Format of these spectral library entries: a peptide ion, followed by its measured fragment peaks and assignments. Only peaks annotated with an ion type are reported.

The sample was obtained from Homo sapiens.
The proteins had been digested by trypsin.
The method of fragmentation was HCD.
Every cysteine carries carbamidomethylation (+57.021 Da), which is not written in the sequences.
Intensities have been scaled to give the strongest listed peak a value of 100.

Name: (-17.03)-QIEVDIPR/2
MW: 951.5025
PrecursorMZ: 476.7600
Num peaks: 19
175.119 15 y1+
197.129 42 a2+
201.123 5 int EV-CO
211.108 2 int EV-H2O
225.124 27 b2+
229.119 2 int EV
255.145 6 y2-NH3+
272.172 100 y2+
326.135 6 int EVD-H2O
326.168 4 a3+
344.146 8 int EVD
354.166 41 b3+
385.256 44 y3+
425.240 6 a4+
453.233 15 b4+
500.283 82 y4+
568.260 10 b5+
599.351 26 y5+
710.384 5 y6-H2O+
Confidence in the match: 0.99

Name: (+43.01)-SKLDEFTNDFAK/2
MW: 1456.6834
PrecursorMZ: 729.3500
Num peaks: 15
120.081 26 Imm-F
129.103 100 y1-H2O+
130.087 7 y1-NH3+
147.113 22 y1+
218.151 7 y2+
242.114 6 b2-NH3+
259.140 7 b2+
354.213 5 b3-H2O+
365.219 17 y3+
372.224 6 b3+
695.340 5 y6+
842.404 16 y7+
971.451 15 y8+
1086.478 37 y9+
1199.553 35 y10+
Confidence in the match: 0.99